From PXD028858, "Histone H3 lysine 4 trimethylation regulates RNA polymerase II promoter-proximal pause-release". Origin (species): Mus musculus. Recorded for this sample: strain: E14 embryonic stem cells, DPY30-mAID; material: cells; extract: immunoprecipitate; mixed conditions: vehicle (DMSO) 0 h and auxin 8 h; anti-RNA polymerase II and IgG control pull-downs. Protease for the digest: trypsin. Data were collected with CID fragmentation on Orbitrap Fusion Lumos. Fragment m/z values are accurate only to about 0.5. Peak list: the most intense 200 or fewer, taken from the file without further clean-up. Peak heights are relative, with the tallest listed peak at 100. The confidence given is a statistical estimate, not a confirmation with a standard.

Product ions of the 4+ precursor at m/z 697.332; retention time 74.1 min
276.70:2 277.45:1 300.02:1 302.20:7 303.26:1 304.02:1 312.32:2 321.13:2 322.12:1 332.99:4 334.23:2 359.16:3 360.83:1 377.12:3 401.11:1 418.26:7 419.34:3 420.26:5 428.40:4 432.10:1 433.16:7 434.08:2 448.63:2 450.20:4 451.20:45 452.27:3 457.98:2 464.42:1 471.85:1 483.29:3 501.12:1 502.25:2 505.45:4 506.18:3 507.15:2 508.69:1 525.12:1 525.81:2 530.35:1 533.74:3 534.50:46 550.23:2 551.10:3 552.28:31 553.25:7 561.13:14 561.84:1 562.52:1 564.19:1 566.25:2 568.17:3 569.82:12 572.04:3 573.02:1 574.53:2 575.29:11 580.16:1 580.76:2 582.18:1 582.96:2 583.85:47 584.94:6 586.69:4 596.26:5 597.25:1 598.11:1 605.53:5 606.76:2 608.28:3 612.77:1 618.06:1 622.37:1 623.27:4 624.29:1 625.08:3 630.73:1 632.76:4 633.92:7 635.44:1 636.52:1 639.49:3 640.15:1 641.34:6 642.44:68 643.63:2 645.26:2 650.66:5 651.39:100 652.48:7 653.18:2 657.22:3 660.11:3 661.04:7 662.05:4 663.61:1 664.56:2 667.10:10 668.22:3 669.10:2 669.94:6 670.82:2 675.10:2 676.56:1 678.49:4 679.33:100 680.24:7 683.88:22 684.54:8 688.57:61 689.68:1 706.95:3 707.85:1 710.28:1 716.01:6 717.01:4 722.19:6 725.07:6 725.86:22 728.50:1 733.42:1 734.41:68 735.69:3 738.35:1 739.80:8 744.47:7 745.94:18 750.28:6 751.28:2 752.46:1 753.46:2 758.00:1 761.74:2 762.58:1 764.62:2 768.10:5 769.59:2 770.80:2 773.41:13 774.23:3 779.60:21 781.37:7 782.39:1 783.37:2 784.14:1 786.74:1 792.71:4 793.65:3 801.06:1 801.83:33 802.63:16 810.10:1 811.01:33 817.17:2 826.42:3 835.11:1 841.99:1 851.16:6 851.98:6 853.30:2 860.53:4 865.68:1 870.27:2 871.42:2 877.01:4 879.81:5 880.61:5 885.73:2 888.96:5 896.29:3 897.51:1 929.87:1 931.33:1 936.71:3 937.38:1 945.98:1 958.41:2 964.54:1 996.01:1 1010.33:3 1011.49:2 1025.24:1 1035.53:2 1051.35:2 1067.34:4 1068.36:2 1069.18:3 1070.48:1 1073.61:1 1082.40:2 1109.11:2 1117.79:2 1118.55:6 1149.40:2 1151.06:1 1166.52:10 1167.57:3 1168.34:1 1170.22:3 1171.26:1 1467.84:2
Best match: (tmtpro)-QYANDNGVDGEW(ox)TYDDATK(tmtpro)
Match probability: 65%
Could also be: something else, 35%
Fragment ions:
ion	m/z
y1	451.20
y1 isotope	452.27
y2	552.28
y2 isotope	553.25
b8^2+	583.85
b2	596.26
b2 isotope	597.25
y3	623.27
y3 isotope	624.29
b3	667.10
b3 isotope	668.22
b11^2+	734.41
b4	781.37
b4 isotope	782.39
y11-H2O^2+	801.83
y11^2+	811.01
b5	896.29
b6	1010.33
b6 isotope	1011.49
b7	1067.34
b7 isotope	1068.36
b8	1166.52
b8 isotope	1167.57